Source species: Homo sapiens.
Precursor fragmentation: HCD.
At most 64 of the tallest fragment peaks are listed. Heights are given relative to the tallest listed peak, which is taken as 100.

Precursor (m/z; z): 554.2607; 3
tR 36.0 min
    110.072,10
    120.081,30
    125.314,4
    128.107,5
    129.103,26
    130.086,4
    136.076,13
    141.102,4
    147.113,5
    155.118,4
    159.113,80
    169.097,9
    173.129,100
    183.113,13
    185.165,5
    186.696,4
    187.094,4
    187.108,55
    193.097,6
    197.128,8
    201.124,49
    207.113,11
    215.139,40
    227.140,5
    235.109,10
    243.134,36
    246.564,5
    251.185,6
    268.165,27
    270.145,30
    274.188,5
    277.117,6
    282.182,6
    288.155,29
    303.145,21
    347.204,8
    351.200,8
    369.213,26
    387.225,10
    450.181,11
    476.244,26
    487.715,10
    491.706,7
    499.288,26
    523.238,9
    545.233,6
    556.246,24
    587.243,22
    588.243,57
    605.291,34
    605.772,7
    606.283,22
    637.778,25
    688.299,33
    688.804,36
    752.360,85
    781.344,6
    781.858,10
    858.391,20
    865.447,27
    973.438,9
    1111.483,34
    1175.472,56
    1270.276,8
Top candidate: VSVTVSDDGTLHM[Oxidation]HF (99%)
Modified residues: oxidation on M13
Molecular formula: C71H109N19O25S
Error: +2.4 ppm
Explained intensity: 49%
Cleavages seen: 9 of 14
Source protein: RNA-binding protein NOB1 (NOB1, Q9ULX3)
Position in protein: 296-310
Neutral mass: 1659.760 Da
Fragment annotation: 303.145 -> y2 | 450.181 -> y3 | 587.243 -> y4 | 858.391 -> y7 | 1175.472 -> y10 | 588.243 -> y10 2+ | 637.778 -> y11 2+ | 688.299 -> y12 2+ | 781.344 -> y14 2+ | 187.108 -> b2 | 387.225 -> b4 | 523.238 -> y4-CH4SO | 1111.483 -> y10-CH4SO | 556.246 -> y10-CH4SO 2+ | 169.097 -> b2-H2O | 268.165 -> b3-H2O | 369.213 -> b4-H2O | 159.113 -> a2 | 270.145 -> int. SVT-H2O | 288.155 -> int. SVT | 110.072 -> imm. H | 120.081 -> imm. F | 688.804 -> y12 2+ 13C